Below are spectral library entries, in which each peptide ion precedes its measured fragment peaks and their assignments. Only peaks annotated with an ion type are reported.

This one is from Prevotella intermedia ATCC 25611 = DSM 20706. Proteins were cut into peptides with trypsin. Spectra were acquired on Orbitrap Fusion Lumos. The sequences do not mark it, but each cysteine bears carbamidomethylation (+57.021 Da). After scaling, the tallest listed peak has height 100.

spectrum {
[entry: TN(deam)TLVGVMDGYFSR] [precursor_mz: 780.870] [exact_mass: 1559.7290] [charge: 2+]
idx,mass/charge,Rel. Int.,assignment
1,1031.4602,100,y9+
2,1130.5273,37,y10+
3,875.3695,29,y7+
4,629.3035,27,y5+
5,1243.6115,19,y11+
6,413.2026,17,b4-H2O+
7,318.1297,15,b3+
8,974.4394,12,y8+
9,217.0815,11,b2+
10,431.2124,7,b4+
11,300.1187,7,b3-H2O+
12,213.1593,6,internal LV
13,120.0804,4,F immonium
}
Match probability: 0.98